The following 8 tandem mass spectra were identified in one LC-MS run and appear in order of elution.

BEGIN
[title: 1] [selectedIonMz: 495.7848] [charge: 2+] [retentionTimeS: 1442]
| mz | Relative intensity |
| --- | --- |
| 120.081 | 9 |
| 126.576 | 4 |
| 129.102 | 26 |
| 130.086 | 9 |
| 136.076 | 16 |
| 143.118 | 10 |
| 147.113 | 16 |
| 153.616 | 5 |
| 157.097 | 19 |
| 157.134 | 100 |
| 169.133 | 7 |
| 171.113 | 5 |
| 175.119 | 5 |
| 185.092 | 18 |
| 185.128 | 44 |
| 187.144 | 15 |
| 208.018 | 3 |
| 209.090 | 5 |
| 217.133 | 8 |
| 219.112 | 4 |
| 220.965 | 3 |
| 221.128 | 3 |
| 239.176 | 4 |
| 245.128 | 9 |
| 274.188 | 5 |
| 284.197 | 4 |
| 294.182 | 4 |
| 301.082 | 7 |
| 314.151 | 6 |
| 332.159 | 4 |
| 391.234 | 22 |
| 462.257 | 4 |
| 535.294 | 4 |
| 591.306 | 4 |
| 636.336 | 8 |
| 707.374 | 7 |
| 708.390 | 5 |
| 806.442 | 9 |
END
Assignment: AIVATGSPFK, probability 0.99
Calculated mass: 989.5546 Da
Cleavages seen: 7 of 9
Stretches of unproven order: A1-I2, G6-S7
Fragment assignments: 147.113: y1 | 294.182: y2 | 391.234: y3 | 535.294: y5 | 636.336: y6 | 707.374: y7 | 806.442: y8 | 185.128: b2 | 284.197: b3 | 129.102: y1-18 | 130.086: y1-17 | 157.134: a2 | 143.118: VA-28 internal | 157.097: SP-28 internal | 171.113: VA internal | 185.092: SP internal | 217.133: PF-28 internal | 245.128: PF internal | 314.151: SPF-18 internal | 332.159: SPF internal | 120.081: immonium F

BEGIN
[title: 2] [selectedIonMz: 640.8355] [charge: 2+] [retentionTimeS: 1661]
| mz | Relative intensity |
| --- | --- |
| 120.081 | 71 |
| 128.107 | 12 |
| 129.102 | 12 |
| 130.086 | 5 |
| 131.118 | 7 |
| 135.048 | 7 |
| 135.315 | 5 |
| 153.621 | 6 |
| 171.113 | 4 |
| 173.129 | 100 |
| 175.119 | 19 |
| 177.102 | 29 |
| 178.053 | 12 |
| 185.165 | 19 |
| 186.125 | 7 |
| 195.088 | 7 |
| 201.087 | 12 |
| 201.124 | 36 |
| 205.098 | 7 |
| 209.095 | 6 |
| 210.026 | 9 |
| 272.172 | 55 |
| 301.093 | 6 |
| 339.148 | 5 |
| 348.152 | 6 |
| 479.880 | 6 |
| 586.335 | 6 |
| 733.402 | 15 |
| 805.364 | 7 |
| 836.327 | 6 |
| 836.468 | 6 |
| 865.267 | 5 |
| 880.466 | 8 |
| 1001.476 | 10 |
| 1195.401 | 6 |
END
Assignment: TVAEFFGKEPR, probability 0.99
Calculated mass: 1279.6561 Da
Cleavages seen: 6 of 10
Stretches of unproven order: T1-V2, A3-F5, G7-K8
Fragment assignments: 175.119: y1 | 272.172: y2 | 586.335: y5 | 733.402: y6 | 201.124: b2 | 880.466: b8 | 173.129: a2 | 171.113: VA internal | 177.102: FG-28 internal | 186.125: GK internal | 201.087: AE internal | 205.098: FG internal | 120.081: immonium F

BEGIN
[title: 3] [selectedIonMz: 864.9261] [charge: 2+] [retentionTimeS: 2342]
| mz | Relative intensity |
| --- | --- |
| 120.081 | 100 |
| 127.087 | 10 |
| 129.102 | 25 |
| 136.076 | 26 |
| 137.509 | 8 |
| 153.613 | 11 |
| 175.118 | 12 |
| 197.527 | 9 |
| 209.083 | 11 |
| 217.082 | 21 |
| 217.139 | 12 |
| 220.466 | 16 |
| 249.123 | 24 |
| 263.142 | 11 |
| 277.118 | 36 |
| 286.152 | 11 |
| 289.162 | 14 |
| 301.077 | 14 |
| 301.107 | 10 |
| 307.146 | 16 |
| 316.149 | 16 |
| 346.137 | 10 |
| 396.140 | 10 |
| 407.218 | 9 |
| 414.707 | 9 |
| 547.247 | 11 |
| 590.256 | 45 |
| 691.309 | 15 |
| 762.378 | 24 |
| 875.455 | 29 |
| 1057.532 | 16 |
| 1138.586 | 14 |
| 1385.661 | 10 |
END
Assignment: FESEVYVLSKEEGGR, probability 0.90
Calculated mass: 1727.8366 Da
Cleavages seen: 6 of 14
Stretches of unproven order: F1-E2, S3-V7, S9-K10
Fragment assignments: 175.118: y1 | 289.162: y3 | 547.247: y5 | 762.378: y7 | 875.455: y8 | 277.118: b2 | 346.137: b3-18 | 249.123: a2 | 217.082: ES internal | 316.149: SEV internal | 120.081: immonium F | 136.076: immonium Y

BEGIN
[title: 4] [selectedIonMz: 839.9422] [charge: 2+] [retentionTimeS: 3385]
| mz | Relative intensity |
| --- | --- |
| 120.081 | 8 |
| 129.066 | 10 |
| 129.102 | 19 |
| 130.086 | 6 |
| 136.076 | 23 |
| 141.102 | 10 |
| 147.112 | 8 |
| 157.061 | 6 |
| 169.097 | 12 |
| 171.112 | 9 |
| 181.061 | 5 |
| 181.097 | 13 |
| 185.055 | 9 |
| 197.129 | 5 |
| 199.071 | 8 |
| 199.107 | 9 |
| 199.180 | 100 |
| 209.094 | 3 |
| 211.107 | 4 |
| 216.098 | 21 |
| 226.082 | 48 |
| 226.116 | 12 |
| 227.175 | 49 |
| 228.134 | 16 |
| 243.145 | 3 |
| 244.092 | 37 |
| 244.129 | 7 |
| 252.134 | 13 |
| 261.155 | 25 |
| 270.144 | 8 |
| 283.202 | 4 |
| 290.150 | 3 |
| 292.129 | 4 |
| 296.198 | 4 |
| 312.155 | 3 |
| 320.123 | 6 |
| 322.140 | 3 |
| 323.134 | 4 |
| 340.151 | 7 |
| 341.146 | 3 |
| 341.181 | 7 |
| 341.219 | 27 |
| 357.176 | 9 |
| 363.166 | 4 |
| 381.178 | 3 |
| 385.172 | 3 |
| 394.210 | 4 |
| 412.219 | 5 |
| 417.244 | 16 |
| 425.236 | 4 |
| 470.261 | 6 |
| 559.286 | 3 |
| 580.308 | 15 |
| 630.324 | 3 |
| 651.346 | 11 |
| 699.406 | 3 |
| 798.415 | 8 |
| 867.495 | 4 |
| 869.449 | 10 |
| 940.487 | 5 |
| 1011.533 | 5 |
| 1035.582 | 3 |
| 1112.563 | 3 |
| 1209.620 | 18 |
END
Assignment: IINEPTAAAFAYGVNK, probability 0.99
Calculated mass: 1677.8726 Da
Cleavages seen: 13 of 15
Stretches of unproven order: G13-V14
Fragment assignments: 147.112: y1 | 261.155: y2 | 417.244: y4 | 580.308: y5 | 651.346: y6 | 798.415: y7 | 869.449: y8 | 940.487: y9 | 1011.533: y10 | 1112.563: y11 | 1209.620: y12 | 227.175: b2 | 341.219: b3 | 470.261: b4 | 129.102: y1-18 | 130.086: y1-17 | 243.145: y2-18 | 244.129: y2-17 | 199.180: a2 | 171.112: PT-28 internal | 181.097: PT-18 internal | 199.107: PT internal | 216.098: NE-28 internal | 226.082: NE-18 internal | 228.134: IN internal | 244.092: NE internal | 252.134: PTA-18 internal | 270.144: PTA internal | 290.150: AAF internal | 292.129: AYG internal | 323.134: NEP-18 internal | 341.146: NEP internal | 341.181: PTAA internal | 357.176: INE internal | 412.219: PTAAA internal | 559.286: PTAAAF internal | 120.081: immonium F | 136.076: immonium Y

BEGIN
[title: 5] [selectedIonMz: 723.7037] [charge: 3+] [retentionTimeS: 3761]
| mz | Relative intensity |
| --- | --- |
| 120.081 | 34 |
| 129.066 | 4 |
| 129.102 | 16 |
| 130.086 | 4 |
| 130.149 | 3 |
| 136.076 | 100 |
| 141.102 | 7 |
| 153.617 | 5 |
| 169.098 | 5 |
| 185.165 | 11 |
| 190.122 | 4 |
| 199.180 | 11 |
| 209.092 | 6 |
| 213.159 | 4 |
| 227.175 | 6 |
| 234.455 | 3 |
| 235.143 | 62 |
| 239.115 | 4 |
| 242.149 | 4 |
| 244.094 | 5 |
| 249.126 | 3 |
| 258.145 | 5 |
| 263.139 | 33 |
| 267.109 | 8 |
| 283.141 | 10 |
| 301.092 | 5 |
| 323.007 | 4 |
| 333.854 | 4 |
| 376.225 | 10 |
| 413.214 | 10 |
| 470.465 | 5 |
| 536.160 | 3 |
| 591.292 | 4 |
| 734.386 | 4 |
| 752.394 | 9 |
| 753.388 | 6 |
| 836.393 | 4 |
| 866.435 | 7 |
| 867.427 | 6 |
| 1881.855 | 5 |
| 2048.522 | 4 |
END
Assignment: YVLLQQFENPANPEIHEK, probability 0.90
Calculated mass: 2168.0902 Da
Cleavages seen: 5 of 17
Stretches of unproven order: Y1-V2, L4-A11, P13-I15, H16-K18
Fragment assignments: 413.214: y3 | 752.394: y6 | 866.435: y7 | 263.139: b2 | 376.225: b3 | 129.102: y1-18 | 130.086: y1-17 | 258.145: y2-18 | 734.386: y6-18 | 235.143: a2 | 141.102: PA-28 internal | 169.098: PA internal | 185.165: VL-28 internal | 199.180: LL-28 internal | 213.159: VL internal | 227.175: LL internal | 239.115: HE-28 internal | 242.149: LQ internal | 244.094: EN internal | 267.109: HE internal | 283.141: NPA internal | 120.081: immonium F | 136.076: immonium Y

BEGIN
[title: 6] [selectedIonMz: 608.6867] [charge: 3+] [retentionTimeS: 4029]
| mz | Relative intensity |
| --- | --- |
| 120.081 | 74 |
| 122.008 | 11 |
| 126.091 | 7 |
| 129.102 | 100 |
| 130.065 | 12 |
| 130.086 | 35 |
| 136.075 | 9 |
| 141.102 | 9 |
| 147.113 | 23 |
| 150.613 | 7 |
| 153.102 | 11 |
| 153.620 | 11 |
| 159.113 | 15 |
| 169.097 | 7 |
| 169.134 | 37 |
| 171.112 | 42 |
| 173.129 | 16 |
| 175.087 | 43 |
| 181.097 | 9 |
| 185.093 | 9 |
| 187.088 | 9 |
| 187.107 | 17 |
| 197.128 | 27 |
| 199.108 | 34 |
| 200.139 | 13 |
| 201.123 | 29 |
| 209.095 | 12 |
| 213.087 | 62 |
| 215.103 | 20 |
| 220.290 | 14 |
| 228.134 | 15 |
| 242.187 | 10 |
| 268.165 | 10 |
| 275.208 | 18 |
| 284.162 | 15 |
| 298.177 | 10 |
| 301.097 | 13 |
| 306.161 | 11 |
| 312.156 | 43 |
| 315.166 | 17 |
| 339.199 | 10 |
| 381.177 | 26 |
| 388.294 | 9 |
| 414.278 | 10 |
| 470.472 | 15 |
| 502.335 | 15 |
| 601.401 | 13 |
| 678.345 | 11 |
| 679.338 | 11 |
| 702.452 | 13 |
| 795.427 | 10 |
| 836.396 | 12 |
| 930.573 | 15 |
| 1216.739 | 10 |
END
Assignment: VPTPDVSVVDLTVNLKK, probability 0.99
Calculated mass: 1823.0404 Da
Cleavages seen: 10 of 16
Stretches of unproven order: V1-P2, P4-V8, D10-L11
Fragment assignments: 147.113: y1 | 275.208: y2 | 388.294: y3 | 502.335: y4 | 601.401: y5 | 702.452: y6 | 930.573: y8 | 197.128: b2 | 298.177: b3 | 795.427: b8 | 129.102: y1-18 | 130.086: y1-17 | 678.345: b7-18 | 169.134: a2 | 312.156: PDV internal | 315.166: TVN internal

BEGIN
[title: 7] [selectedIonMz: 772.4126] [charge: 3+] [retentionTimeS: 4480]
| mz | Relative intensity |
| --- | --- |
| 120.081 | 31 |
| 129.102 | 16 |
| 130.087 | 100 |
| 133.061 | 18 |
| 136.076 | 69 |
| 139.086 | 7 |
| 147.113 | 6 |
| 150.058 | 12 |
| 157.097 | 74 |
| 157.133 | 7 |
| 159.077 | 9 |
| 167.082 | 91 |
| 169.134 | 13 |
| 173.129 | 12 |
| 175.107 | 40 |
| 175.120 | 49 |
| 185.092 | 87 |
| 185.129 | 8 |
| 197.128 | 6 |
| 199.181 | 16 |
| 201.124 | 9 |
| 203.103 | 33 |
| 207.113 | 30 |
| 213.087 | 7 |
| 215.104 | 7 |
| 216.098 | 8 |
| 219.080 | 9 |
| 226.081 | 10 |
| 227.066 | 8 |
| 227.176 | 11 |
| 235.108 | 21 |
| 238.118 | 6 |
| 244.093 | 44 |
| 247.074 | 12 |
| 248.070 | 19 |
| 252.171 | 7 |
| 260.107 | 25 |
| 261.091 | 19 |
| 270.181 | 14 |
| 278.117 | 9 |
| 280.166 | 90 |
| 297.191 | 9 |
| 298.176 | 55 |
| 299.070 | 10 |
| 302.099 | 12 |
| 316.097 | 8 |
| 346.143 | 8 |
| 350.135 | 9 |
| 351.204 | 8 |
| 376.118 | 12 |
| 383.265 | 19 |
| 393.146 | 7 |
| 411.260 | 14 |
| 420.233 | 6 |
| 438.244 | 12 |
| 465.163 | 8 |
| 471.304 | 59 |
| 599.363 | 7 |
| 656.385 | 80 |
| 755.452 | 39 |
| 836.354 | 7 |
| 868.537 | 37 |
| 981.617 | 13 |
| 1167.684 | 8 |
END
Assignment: TTPSIIAYADDGEILVGQPAKR, probability 0.90
Calculated mass: 2314.2169 Da
Cleavages seen: 9 of 21
Stretches of unproven order: P3-D11, G12-E13, P19-K21
Fragment assignments: 175.120: y1 | 471.304: y4 | 599.363: y5 | 656.385: y6 | 755.452: y7 | 868.537: y8 | 981.617: y9 | 1167.684: y11 | 203.103: b2 | 185.092: b2-18 | 175.107: a2 | 270.181: LVG internal | 280.166: PSI-18 internal | 297.191: PAK internal | 298.176: PSI internal | 302.099: ADD internal | 350.135: YAD internal | 383.265: ILVG internal | 411.260: PSII internal | 465.163: YADD internal | 136.076: immonium Y

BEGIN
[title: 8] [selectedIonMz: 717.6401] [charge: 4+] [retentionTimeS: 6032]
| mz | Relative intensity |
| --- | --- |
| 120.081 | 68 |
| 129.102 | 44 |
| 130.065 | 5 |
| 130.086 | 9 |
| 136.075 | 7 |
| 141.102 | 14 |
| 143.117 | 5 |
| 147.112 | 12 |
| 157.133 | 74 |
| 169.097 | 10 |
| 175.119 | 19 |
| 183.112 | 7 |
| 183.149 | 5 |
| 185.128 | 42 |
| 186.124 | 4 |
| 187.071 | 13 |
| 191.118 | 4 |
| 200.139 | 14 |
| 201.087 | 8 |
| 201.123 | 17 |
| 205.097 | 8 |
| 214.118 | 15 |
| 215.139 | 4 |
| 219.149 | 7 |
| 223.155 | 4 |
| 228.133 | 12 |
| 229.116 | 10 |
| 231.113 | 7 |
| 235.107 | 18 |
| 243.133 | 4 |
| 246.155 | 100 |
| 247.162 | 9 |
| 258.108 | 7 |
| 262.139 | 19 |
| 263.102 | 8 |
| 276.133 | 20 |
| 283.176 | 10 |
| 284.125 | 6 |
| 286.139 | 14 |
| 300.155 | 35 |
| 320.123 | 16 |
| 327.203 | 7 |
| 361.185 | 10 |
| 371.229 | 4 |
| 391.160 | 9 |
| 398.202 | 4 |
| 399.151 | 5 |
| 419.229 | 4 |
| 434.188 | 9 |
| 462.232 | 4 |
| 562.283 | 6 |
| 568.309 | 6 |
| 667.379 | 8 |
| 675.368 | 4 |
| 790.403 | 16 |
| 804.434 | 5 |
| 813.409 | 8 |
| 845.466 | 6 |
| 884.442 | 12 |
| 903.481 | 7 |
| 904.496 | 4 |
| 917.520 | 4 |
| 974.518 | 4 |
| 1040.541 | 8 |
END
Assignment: LADFGAFVNILPGKDGLVHISQITDAR, probability 0.90
Calculated mass: 2866.5341 Da
Cleavages seen: 9 of 26
Stretches of unproven order: L1-A2, F4-V18, S21-I23
Fragment assignments: 175.119: y1 | 246.155: y2 | 361.185: y3 | 462.232: y4 | 790.403: y7 | 903.481: y8 | 1040.541: y9 | 185.128: b2 | 300.155: b3 | 974.518: b19-17^2 | 157.133: a2 | 183.112: IS-18 internal | 186.124: GK internal | 187.071: AD internal | 200.139: NI-28 internal | 201.123: IS internal | 205.097: FG internal | 214.118: VN internal | 215.139: IT internal | 228.133: NI internal | 235.107: DF-28 internal | 263.102: DF internal | 276.133: FGA internal | 283.176: PGK internal | 286.139: DGL internal | 320.123: DFG internal | 327.203: VNI internal | 391.160: ADFG internal | 398.202: PGKD internal | 568.309: PGKDGL internal | 120.081: immonium F

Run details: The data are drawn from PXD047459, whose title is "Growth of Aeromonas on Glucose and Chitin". The study covers Aeromonas bestiarum and Aeromonas rivuli. Cell pellets were lysed with beads and sonication; proteins from cells or supernatant were TCA precipitated, reduced, alkylated and trypsin digested, then HLB desalted. NanoLC C18 with a 240 min gradient on a Q Exactive Plus, DDA top10 HCD, duplicate injections. The sample: strain: DSM 13956; material: culture supernatant (secretome); medium: M9 minimal medium with amorphous chitin 0.5 g/L. The digest was prepared with trypsin. Fragmentation | HCD.